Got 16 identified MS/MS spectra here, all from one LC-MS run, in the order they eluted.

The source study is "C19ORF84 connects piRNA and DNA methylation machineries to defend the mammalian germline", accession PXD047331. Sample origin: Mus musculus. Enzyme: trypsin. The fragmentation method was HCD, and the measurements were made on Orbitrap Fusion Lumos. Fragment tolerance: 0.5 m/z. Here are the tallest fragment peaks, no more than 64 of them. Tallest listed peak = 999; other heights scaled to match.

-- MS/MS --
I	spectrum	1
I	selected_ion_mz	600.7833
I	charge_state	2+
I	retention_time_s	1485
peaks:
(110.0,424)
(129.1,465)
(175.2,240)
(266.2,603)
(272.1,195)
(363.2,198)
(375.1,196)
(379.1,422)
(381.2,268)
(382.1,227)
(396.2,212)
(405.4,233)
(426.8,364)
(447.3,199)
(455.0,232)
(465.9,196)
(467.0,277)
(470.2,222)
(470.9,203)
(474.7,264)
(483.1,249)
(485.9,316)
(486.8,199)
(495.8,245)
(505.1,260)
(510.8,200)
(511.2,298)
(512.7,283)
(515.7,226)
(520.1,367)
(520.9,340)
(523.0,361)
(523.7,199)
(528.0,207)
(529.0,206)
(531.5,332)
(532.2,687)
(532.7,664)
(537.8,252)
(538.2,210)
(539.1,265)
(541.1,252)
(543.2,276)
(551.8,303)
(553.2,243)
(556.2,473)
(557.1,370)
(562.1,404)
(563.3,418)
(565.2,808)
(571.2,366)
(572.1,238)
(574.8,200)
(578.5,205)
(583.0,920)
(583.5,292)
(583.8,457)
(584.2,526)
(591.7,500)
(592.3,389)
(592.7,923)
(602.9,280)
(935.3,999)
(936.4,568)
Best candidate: HKEEDKGSDR (90%)
Peaks accounted for: 175.2 [y1], 266.2 [b2], 272.1 [y2-H2O], 532.2 [y9++], 562.1 [y5], 591.7 [parent-H2O++], 935.3 [y8], 936.4 [y8 iso1]

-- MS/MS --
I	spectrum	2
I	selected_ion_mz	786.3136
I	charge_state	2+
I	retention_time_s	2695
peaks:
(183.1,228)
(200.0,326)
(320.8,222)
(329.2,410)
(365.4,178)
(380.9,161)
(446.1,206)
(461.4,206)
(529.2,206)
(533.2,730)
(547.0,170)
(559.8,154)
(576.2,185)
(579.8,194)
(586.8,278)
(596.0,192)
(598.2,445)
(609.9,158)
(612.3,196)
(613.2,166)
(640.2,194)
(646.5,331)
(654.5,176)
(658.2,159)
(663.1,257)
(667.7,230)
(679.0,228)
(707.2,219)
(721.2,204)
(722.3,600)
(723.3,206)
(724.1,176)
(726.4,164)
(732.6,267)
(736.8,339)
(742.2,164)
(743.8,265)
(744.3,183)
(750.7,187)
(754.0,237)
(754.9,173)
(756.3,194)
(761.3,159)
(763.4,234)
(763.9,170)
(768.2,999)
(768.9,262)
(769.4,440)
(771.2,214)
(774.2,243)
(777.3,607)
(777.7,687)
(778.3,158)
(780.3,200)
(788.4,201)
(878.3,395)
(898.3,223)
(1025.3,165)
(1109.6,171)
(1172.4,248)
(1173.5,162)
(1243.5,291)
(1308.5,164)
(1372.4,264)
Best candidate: AQEAM(+15.99)M(+15.99)DETPDSSK (99%)
Peaks accounted for: 183.1 [b2-NH3], 200.0 [b2], 329.2 [b3], 529.2 [b5-H2O], 533.2 [y5], 547.0 [b5], 586.8 [y10++], 750.7 [y13++], 763.4 [y7], 777.7 [parent-H2O++], 878.3 [y8], 1025.3 [y9], 1172.4 [y10], 1173.5 [y10 iso1], 1243.5 [y11], 1372.4 [y12]

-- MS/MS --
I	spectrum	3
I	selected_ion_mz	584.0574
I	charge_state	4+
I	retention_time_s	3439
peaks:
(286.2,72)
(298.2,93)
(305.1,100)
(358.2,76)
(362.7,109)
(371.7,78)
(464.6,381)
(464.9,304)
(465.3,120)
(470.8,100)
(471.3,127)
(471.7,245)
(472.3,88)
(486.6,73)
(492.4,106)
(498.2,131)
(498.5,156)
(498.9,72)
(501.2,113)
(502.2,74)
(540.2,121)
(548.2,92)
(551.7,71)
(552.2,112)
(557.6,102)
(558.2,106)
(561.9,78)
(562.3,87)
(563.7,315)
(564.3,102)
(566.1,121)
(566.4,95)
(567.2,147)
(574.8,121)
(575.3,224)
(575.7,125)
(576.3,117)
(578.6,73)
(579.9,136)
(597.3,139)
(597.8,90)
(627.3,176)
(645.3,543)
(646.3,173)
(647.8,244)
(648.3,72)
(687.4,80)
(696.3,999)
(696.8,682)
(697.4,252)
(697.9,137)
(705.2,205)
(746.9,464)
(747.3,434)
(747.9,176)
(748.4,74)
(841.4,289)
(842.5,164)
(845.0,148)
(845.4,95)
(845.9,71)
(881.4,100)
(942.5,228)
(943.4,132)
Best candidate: RSNISSPVTPTAASSSSTTPTRK (99%)
Peaks accounted for: 286.2 [y2-NH3], 358.2 [b3], 371.7 [b7++], 464.6 [y14+++], 471.3 [b4], 471.7 [b9++], 501.2 [y4], 540.2 [b5-H2O], 558.2 [b5], 563.7 [y17+++], 597.3 [y12++ or b12-H2O++], 627.3 [b6-H2O], 645.3 [b6], 646.3 [b6 iso1], 647.8 [y13++], 687.4 [y14-H2O++], 696.3 [y14++], 746.9 [y15++], 841.4 [b8], 842.5 [b8 iso1], 845.0 [y17++], 942.5 [b9], 943.4 [b9 iso1]

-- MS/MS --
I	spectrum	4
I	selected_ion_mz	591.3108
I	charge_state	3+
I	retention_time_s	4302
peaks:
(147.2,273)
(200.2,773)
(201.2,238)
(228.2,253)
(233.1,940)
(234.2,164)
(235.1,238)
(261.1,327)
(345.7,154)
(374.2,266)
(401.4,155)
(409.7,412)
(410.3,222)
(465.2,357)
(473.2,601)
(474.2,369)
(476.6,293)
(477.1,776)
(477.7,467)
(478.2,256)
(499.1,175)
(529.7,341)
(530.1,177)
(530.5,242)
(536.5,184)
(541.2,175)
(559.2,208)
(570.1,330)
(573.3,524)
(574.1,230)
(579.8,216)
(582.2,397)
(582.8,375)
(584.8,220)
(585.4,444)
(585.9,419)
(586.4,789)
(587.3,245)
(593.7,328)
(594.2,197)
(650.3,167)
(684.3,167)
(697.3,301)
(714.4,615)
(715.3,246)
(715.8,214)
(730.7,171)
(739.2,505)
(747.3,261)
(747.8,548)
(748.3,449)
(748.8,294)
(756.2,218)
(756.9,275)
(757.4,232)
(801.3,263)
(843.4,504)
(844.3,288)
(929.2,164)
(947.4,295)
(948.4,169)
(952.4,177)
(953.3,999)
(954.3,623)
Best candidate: FLQHM(+15.99)QQEQIVQVK (99%)
Peaks accounted for: 147.2 [y1], 233.1 [a2], 261.1 [b2], 374.2 [y3], 401.4 [b6++], 465.2 [b7++], 473.2 [y4], 529.7 [b8++], 584.8 [b9-H2O++], 585.4 [parent-H2O+++], 586.4 [y5], 587.3 [y5 iso1], 593.7 [b9++], 650.3 [b10++], 714.4 [y6], 715.3 [y6 iso1], 747.3 [y12-H2O++], 756.9 [y12++], 801.3 [b6], 843.4 [y7], 844.3 [y7 iso1], 929.2 [b7]

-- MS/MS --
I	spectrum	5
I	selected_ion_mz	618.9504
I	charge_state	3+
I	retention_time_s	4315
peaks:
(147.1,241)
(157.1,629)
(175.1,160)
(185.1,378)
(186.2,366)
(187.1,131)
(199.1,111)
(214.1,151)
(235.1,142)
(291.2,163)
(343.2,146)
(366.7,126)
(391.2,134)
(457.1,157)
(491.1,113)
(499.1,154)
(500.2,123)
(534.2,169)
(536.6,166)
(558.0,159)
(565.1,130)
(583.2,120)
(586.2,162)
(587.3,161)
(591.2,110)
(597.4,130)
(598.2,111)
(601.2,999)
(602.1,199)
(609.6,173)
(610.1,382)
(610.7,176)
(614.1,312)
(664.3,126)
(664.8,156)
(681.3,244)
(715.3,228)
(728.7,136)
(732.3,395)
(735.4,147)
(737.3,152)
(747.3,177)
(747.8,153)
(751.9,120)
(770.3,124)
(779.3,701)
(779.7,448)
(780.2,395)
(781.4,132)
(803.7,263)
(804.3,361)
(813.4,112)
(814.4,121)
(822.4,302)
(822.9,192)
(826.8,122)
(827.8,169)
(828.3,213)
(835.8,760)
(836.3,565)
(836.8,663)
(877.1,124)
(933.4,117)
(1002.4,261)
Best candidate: ALITEHQSFM(+15.99)EEM(+15.99)TR (99%)
Peaks accounted for: 157.1 [a2 or y1-H2O], 175.1 [y1], 185.1 [b2], 534.2 [y4-H2O], 664.3 [y10++ or y5-NH3], 681.3 [y5], 728.7 [y11++], 779.3 [y12++], 828.3 [y6], 835.8 [y13++]

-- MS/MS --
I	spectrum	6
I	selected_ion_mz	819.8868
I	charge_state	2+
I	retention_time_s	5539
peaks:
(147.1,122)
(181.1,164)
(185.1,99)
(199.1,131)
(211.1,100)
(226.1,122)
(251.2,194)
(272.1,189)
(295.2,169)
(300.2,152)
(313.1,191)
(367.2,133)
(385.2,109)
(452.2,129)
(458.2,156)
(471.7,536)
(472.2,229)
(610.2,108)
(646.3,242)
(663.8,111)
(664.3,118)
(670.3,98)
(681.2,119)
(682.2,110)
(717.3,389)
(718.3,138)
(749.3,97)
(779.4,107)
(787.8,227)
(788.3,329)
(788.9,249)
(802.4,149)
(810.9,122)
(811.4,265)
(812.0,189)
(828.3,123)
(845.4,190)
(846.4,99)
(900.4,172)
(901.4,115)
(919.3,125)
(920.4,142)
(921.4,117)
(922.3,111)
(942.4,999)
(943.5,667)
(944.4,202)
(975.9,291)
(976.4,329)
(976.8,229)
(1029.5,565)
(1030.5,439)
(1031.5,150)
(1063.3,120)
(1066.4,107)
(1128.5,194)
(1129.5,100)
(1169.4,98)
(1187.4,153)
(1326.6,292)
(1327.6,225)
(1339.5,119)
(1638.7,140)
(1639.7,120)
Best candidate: WLEM(+15.99)YGVDM(+15.99)HVVK (90%)
Peaks accounted for: 147.1 [y1], 272.1 [a2], 300.2 [b2], 670.3 [y11++], 810.9 [parent-H2O++], 900.4 [y8], 901.4 [y8 iso1], 1063.3 [y9], 1339.5 [y11]

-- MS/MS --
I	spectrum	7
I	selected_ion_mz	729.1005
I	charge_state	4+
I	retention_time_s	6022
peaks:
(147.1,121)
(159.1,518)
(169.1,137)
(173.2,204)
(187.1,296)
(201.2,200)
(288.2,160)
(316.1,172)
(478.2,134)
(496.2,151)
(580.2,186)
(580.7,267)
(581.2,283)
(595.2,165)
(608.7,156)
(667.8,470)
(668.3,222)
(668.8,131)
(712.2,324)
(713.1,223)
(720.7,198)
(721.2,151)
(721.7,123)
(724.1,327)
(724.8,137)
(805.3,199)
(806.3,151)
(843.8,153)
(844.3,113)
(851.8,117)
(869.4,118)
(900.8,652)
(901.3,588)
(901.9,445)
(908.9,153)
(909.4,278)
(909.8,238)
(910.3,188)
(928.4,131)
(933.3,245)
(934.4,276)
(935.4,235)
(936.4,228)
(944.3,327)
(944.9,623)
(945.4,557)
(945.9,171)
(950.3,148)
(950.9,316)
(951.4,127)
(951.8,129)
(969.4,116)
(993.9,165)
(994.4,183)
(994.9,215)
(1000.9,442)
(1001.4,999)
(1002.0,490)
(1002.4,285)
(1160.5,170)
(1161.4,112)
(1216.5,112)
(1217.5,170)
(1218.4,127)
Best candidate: ESPVTVDAEVADDKQLGPEGAC(+57.02)QQLEK (90%)
Peaks accounted for: 147.1 [y1], 496.2 [b5-H2O], 580.2 [y10++], 724.8 [parent-H2O++++], 805.3 [y6], 908.9 [y16++], 928.4 [b9], 933.3 [y8], 944.3 [y17++], 993.9 [y18++], 1216.5 [y11]

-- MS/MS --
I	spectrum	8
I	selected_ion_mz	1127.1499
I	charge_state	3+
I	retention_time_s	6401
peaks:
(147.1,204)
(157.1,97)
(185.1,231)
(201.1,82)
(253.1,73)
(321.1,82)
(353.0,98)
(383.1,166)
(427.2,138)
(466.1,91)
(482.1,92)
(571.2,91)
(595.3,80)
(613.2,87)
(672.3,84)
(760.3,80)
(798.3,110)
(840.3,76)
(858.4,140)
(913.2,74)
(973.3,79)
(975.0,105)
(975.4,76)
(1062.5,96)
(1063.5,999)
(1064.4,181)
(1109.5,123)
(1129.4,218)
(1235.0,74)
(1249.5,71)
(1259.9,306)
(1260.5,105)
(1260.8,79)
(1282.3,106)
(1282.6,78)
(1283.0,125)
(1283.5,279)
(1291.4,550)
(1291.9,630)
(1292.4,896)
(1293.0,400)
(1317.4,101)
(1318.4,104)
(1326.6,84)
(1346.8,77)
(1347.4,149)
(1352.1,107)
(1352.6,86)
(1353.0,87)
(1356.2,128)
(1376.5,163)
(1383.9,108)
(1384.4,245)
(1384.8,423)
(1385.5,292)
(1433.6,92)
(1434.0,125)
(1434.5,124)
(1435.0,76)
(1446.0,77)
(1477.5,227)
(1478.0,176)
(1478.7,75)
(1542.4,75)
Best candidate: IALESVGQPEEQM(+15.99)ESGNC(+57.02)SGGDDDWTHLSSK (90%)
Peaks accounted for: 147.1 [y1], 157.1 [a2], 185.1 [b2], 321.1 [y3], 427.2 [b4], 571.2 [y5], 595.3 [b6-H2O], 613.2 [b6], 672.3 [y6], 798.3 [b8], 858.4 [y7], 973.3 [y8], 1260.5 [y11], 1282.6 [y23-H2O++], 1291.9 [y23++], 1317.4 [y12], 1318.4 [y12 iso1], 1384.4 [y25++], 1434.0 [y26++], 1477.5 [y27++]

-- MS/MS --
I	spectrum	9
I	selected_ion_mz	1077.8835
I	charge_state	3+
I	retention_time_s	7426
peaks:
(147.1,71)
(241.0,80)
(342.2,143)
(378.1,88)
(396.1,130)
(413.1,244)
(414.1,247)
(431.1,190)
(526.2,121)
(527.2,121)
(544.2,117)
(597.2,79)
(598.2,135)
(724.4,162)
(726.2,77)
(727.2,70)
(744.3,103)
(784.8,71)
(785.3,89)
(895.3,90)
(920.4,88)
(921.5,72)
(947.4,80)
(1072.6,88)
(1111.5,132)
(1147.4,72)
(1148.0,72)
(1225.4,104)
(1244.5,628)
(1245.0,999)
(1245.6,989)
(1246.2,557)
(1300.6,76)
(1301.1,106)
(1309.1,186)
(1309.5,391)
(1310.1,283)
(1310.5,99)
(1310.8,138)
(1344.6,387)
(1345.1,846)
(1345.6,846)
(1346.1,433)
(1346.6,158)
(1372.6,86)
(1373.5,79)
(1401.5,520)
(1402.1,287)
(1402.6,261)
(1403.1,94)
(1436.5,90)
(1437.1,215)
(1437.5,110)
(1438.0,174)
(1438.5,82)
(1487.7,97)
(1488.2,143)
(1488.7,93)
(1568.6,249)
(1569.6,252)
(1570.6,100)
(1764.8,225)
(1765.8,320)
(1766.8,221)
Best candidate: NGSTAIAEPVASLQKPVPVFGC(+57.02)IYEAQQEK (90%)
Peaks accounted for: 147.1 [y1], 241.0 [b3-H2O], 342.2 [b4-H2O], 413.1 [b5-H2O], 414.1 [b5-NH3], 431.1 [b5], 526.2 [b6-H2O], 544.2 [b6], 597.2 [b7-H2O], 598.2 [b7-NH3], 726.2 [b8-H2O], 744.3 [b8], 784.8 [y13++], 895.3 [y7], 947.4 [y16++], 1111.5 [y19++], 1225.4 [y10], 1245.0 [y22++], 1309.5 [y23++], 1345.1 [y24++], 1372.6 [y11], 1373.5 [y11 iso1], 1401.5 [y25++], 1437.1 [y26++], 1487.7 [y27++], 1568.6 [y13], 1569.6 [y13 iso1], 1764.8 [y15]

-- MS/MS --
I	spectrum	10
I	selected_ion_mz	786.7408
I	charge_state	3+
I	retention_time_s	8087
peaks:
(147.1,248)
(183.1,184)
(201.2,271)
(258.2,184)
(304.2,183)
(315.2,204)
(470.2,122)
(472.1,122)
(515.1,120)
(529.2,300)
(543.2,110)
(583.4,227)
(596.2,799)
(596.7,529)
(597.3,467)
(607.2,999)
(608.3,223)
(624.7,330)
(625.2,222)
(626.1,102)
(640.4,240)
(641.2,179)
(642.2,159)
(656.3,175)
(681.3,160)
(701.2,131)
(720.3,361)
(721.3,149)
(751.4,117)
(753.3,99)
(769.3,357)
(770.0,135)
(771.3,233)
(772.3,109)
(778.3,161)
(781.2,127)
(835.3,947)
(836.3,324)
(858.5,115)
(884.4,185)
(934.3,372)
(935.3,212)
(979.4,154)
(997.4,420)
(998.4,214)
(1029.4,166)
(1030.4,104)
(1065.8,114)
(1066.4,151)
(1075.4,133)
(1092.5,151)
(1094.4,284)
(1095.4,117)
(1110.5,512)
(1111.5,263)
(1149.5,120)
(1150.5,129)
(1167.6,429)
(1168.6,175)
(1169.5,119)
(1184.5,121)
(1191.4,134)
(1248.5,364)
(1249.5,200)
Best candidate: EVEGLKDLLLGPC(+57.02)VDLPM(+15.99)TSR (98%)
Peaks accounted for: 304.2 [y5++], 596.2 [y10++], 607.2 [y5], 608.3 [y5 iso1], 624.7 [y11++], 656.3 [b6], 681.3 [y12++], 720.3 [y6], 721.3 [y6 iso1], 753.3 [b7-H2O or b14-H2O++], 771.3 [b7], 772.3 [b7 iso1], 835.3 [y7], 836.3 [y7 iso1], 884.4 [b8], 934.3 [y8], 935.3 [y8 iso1], 979.4 [b9-H2O], 997.4 [b9], 1092.5 [b20++ or b10-H2O], 1094.4 [y9], 1095.4 [y9 iso1], 1110.5 [b10], 1111.5 [b10 iso1], 1149.5 [b11-H2O], 1167.6 [b11], 1168.6 [b11 iso1], 1191.4 [y10], 1248.5 [y11], 1249.5 [y11 iso1]

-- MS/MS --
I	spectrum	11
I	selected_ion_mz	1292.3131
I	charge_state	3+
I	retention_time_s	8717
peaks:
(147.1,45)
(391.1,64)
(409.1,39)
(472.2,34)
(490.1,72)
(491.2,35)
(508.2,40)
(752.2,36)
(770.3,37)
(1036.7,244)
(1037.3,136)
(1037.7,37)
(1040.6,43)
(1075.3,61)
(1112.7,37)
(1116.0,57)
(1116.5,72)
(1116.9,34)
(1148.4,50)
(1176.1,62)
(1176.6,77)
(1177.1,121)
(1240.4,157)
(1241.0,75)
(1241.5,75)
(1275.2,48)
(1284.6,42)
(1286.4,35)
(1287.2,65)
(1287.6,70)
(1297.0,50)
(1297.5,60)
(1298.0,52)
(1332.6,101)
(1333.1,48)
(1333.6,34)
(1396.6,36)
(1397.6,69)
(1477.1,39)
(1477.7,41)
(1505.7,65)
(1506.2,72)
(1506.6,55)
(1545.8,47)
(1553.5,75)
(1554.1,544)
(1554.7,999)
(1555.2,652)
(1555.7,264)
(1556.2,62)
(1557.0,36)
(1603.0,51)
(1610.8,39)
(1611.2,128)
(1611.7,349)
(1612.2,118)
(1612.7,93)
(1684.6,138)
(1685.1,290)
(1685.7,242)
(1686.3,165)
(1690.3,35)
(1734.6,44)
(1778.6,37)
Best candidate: SAYSVFNPGC(+57.02)EAIQGTLTAEQLEQELQLRPPQGSR (90%)
Peaks accounted for: 391.1 [b4-H2O], 409.1 [b4], 508.2 [b5], 1176.1 [y21++], 1240.4 [y22++], 1286.4 [parent-H2O+++], 1297.0 [y23++], 1298.0 [b24++], 1332.6 [y24++], 1396.6 [b13], 1554.1 [y28++], 1611.2 [y29++], 1684.6 [y30++]

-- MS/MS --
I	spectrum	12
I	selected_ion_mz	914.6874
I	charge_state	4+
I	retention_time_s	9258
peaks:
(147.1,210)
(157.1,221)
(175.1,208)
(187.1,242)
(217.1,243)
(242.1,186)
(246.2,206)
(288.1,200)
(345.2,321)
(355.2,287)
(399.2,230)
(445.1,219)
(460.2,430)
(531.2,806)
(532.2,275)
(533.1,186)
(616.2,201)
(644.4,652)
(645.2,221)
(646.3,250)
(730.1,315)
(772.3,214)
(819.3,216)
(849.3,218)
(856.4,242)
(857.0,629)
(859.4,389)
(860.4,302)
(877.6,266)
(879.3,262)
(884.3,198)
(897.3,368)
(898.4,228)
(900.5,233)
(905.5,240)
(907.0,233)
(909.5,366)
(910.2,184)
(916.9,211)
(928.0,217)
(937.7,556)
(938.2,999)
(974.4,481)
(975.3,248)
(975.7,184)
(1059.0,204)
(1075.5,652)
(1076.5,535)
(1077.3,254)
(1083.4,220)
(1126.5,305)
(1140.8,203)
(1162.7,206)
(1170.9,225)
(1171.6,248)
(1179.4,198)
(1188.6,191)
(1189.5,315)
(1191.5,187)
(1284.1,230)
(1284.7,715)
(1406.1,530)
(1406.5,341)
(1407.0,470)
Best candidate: GVESVFDIM(+15.99)EM(+15.99)EDEERNALLQLTDSQIADVAR (90%)
Peaks accounted for: 157.1 [b2], 175.1 [y1], 187.1 [b4++], 246.2 [y2], 345.2 [y3], 355.2 [b4-H2O], 460.2 [y4], 531.2 [y5], 532.2 [y5 iso1], 644.4 [y6], 645.2 [y6 iso1], 772.3 [y7], 819.3 [a8], 859.4 [y8], 910.2 [parent-H2O++++], 974.4 [y9], 975.3 [y9 iso1], 1075.5 [y10], 1076.5 [y10 iso1], 1170.9 [b20++], 1171.6 [y11-NH3], 1188.6 [y11]

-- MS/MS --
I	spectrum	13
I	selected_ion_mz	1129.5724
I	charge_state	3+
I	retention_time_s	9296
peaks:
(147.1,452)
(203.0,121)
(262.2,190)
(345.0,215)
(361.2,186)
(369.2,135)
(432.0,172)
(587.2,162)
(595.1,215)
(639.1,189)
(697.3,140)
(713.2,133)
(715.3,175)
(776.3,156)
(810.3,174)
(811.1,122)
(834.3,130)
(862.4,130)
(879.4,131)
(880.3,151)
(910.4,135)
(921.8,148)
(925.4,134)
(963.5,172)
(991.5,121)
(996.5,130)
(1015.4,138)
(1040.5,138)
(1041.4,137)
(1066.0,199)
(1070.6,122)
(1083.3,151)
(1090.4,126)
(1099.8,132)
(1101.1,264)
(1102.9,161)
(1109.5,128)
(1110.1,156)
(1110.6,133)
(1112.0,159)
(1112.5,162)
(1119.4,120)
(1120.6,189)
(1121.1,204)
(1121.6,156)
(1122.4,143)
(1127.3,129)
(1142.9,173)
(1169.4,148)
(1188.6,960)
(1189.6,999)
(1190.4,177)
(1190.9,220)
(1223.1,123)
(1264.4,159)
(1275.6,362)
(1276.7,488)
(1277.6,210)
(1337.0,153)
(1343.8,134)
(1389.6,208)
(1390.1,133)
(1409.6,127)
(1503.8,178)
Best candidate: SGSISSTELQQALSQM(+15.99)GYNLSPQFTQLLVSR (90%)
Peaks accounted for: 262.2 [y2], 345.0 [b4], 361.2 [y3], 432.0 [b5], 587.2 [y5], 697.3 [y6-H2O], 715.3 [y6], 834.3 [a9], 862.4 [b9], 963.5 [y8], 1099.8 [y19++ or b21++], 1188.6 [y10], 1189.6 [b12], 1275.6 [y11], 1337.0 [b25++], 1389.6 [b14]

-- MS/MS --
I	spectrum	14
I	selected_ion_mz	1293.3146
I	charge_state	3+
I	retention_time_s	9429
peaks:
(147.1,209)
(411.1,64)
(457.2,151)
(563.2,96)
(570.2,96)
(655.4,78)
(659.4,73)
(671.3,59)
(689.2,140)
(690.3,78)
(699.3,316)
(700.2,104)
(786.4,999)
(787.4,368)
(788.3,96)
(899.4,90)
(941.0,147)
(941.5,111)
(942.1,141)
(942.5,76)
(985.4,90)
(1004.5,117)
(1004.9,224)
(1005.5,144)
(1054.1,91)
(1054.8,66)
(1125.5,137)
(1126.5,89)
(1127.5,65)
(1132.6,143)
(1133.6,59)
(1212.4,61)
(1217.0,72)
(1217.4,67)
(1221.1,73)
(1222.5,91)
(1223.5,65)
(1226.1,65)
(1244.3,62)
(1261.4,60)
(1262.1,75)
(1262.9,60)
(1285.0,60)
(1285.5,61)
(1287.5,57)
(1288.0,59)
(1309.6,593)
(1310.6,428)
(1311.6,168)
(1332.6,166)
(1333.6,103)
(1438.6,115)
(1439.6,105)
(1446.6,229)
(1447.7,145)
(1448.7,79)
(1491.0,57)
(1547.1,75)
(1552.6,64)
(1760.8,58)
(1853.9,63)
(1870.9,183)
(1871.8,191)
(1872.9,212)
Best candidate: GKEIDLESIFSLNPDLVPDEDIEPSPELPPPSSSSK (90%)
Peaks accounted for: 147.1 [y1], 411.1 [b4-NH3], 563.2 [y11++], 655.4 [y13++], 671.3 [y7-H2O], 689.2 [y7], 690.3 [y7 iso1], 786.4 [y8], 787.4 [y8 iso1], 899.4 [y9], 985.4 [b9], 1004.9 [y19++], 1054.1 [y20++], 1125.5 [y11], 1126.5 [y11 iso1], 1132.6 [b10], 1133.6 [b10 iso1], 1212.4 [y12], 1217.0 [y23++], 1285.0 [b23++], 1287.5 [parent-H2O+++], 1309.6 [y13], 1310.6 [y13 iso1], 1332.6 [b12], 1438.6 [y14], 1439.6 [y14 iso1], 1446.6 [b13], 1447.7 [b13 iso1], 1853.9 [b17-NH3], 1870.9 [b17], 1871.8 [b17 iso1]

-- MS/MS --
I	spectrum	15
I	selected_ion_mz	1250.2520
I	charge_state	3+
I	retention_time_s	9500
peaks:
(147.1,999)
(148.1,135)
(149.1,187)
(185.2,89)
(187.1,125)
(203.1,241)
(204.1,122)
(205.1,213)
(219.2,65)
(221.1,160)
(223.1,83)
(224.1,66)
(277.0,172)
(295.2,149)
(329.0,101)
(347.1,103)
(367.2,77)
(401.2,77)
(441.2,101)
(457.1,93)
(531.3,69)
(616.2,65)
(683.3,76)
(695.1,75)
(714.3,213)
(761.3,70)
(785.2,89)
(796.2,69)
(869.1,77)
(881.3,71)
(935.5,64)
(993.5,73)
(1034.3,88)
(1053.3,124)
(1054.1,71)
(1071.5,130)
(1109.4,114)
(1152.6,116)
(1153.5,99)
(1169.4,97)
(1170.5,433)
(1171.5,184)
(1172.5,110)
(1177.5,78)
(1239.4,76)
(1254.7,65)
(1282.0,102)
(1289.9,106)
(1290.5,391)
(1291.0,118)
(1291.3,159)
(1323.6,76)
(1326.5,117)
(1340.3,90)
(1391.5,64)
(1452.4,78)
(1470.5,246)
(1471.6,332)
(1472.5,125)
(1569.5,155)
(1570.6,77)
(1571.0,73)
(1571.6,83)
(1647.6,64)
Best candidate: DGGVQPQFEIVPEDDPQNTIVGSSADAC(+57.02)YEELLR (90%)
Peaks accounted for: 329.0 [b4], 401.2 [y3], 457.1 [b5], 785.2 [y14++], 1034.3 [b19++], 1071.5 [b10], 1170.5 [b11], 1171.5 [b11 iso1], 1177.5 [y21++], 1239.4 [y10], 1290.5 [y23++], 1291.0 [b25++], 1326.5 [y11], 1470.5 [y13], 1569.5 [y14], 1570.6 [y14 iso1]

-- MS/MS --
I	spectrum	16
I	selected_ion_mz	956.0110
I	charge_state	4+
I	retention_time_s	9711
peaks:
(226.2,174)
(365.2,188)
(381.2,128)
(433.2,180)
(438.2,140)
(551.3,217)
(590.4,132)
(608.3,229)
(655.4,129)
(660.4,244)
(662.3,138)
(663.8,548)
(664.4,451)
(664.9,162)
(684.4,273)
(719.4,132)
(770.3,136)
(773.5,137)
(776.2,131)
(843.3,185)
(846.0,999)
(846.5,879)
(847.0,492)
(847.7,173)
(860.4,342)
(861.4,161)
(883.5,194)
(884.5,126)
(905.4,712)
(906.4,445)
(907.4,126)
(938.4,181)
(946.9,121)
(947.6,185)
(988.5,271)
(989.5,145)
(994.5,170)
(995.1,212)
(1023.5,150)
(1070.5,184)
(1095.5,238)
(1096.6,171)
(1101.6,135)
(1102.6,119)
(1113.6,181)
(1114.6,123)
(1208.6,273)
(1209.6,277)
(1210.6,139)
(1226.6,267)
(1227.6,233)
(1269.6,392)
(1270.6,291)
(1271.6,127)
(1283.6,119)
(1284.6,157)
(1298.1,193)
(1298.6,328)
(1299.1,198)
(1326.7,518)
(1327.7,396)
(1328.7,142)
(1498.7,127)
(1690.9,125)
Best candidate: VLDLSGNALETLPPGEGLGPAEPPGLPQLQSLNLSGNR (90%)
Peaks accounted for: 433.2 [y4], 551.3 [y10++], 660.4 [y6], 663.8 [y12++], 770.3 [b8], 773.5 [y7], 843.3 [y8-NH3], 846.0 [y16++], 860.4 [y8], 861.4 [y8 iso1], 883.5 [b9], 884.5 [b9 iso1], 988.5 [y9], 989.5 [y9 iso1], 994.5 [y19++ or b10-H2O], 1023.5 [y20++], 1095.5 [b11-H2O], 1096.6 [b11-H2O iso1], 1101.6 [y10], 1102.6 [y10 iso1], 1113.6 [b11], 1208.6 [b12-H2O], 1209.6 [b12-NH3], 1210.6 [b12-NH3 iso1], 1226.6 [b12], 1227.6 [b12 iso1], 1298.6 [y26++], 1326.7 [y12], 1327.7 [y12 iso1], 1690.9 [y16]